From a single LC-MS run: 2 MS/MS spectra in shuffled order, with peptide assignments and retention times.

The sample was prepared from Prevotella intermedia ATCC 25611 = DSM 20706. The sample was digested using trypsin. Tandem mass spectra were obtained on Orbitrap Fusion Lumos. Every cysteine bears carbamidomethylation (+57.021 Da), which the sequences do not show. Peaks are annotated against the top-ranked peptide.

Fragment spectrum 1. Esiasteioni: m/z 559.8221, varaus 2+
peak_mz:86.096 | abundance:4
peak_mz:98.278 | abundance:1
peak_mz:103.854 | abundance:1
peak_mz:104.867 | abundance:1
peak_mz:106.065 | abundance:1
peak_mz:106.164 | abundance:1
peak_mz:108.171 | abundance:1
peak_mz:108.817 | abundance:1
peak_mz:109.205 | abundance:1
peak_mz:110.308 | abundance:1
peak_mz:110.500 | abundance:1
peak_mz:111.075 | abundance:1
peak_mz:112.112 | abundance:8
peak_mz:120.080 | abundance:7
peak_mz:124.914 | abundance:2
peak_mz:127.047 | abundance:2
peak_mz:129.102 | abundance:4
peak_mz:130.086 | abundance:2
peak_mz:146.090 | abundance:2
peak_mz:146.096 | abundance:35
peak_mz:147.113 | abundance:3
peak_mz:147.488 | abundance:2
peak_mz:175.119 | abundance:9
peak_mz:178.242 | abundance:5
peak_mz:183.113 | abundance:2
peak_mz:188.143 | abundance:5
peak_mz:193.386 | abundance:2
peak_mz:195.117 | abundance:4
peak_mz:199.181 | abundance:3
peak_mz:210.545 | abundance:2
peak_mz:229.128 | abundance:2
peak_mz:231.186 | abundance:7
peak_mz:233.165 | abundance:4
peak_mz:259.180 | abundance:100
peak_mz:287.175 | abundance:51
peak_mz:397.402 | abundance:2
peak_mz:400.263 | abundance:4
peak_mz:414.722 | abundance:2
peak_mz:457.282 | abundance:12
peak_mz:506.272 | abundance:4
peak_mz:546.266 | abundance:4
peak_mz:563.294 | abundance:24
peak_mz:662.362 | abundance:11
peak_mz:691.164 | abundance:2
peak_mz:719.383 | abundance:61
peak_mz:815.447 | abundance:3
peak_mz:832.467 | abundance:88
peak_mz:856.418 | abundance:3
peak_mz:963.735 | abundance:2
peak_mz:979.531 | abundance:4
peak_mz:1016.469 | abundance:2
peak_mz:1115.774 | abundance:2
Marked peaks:
m/z 175.119: y1 +R
m/z 506.272: y4 +PSF
m/z 563.294: y5 +G
m/z 662.362: y6 +V
m/z 719.383: y7 +G
m/z 832.467: y8 +L
m/z 979.531: y9 +F
m/z 287.175: b2 +[+26.0157]-IF
m/z 400.263: b3 +L
m/z 457.282: b4 +G
m/z 546.266: y5-NH3
m/z 815.447: y8-NH3
m/z 112.112: a1
m/z 259.180: a2
m/z 86.096: Imm-L/I
m/z 120.080: Imm-F
First choice: [+26.0157]-IFLGVGPSFR (good)
Recorded at 61.4 min

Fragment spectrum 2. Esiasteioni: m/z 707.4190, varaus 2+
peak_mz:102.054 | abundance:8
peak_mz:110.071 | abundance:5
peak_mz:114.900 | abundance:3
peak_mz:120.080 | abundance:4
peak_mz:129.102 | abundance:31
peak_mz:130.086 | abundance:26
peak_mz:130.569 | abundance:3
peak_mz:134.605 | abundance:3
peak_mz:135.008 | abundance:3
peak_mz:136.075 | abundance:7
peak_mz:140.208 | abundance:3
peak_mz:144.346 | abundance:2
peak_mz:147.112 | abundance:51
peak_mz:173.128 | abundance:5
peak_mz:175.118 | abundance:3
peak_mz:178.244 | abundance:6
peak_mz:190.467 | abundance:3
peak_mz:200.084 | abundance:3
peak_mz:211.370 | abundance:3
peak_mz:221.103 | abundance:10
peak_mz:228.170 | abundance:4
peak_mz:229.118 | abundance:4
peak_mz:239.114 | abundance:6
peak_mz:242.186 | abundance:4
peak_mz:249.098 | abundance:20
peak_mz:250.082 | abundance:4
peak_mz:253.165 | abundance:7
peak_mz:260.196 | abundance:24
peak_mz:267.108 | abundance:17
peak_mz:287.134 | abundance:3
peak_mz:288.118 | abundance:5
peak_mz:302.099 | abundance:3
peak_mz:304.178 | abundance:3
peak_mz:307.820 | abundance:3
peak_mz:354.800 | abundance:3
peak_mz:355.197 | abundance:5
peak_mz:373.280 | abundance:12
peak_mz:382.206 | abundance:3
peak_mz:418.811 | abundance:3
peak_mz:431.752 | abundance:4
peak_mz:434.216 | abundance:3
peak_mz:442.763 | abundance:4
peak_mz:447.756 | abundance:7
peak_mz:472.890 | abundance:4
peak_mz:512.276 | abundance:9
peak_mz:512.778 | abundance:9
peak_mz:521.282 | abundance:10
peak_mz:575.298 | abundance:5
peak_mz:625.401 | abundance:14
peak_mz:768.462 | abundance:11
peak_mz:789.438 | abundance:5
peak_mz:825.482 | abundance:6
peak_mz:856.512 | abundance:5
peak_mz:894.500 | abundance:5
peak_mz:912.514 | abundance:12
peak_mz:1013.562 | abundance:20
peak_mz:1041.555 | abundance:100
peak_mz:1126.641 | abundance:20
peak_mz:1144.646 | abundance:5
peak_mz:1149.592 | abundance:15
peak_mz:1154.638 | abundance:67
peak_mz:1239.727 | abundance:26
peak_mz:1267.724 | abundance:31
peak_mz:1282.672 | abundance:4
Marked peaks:
m/z 147.112: y1 +K
m/z 260.196: y2 +I
m/z 373.280: y3 +L
m/z 789.438: y7
m/z 1144.646: y10 +ELL
m/z 625.401: b5
m/z 768.462: b6 +E[+14.0157]
m/z 825.482: b7 +G
m/z 912.514: b8 +S
m/z 1041.555: b9 +E
m/z 521.282: b9²⁺
m/z 1154.638: b10 +L
m/z 1267.724: b11 +I
m/z 129.102: y1-H2O
m/z 130.086: y1-NH3
m/z 242.186: y2-H2O
m/z 1126.641: y10-H2O
m/z 253.165: b2-NH3
m/z 382.206: b3-NH3
m/z 894.500: b8-H2O
m/z 447.756: b8-H2O²⁺
m/z 512.276: b9-H2O²⁺
m/z 1013.562: a9
m/z 1239.727: a11
m/z 288.118: internal-E[+14.0157]GS
m/z 102.054: Imm-E
m/z 512.778: b9-H2O²⁺ isotope
First choice: IRELLE[+14.0157]GSELIK (good)
Recorded at 37.5 min